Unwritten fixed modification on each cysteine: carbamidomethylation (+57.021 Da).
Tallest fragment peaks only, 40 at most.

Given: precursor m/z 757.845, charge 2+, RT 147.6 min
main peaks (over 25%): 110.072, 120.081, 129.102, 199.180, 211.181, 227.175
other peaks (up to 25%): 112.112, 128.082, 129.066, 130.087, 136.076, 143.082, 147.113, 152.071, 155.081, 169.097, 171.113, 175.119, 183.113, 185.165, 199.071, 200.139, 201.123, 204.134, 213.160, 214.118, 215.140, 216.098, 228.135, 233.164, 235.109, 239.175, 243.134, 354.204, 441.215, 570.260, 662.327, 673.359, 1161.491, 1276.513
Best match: [Delta:H(2)C(2)]-LVDTNNFDEYMK - 35%
Measured neutral mass: 1513.675 Da
Fragment matches: 147.11 y1; 441.22 y3; 570.26 y4; 1161.49 y9; 1276.51 y10; 239.18 b2; 354.20 b3; 129.10 y1-H2O; 130.09 y1-NH3; 112.11 a1; 211.18 a2; 216.10 int TN; 120.08 imm. F; 136.08 imm. Y

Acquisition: Taxon: Taeniopygia guttata. Gonads dounced in RIPA buffer, 150 µg protein run on NuPAGE gel, 4 molecular-weight fractions per sample, in-gel trypsin digestion, StageTip desalting; EASY-nLC 1200 C18 215-min gradient, Q Exactive HF Top20 DDA, MaxQuant LFQ. Sample details: run type: fraction series; extract: RIPA buffer protein extract, SDS-PAGE in-gel tryptic digest. Proteolysis was carried out with trypsin. Spectra were acquired by HCD fragmentation.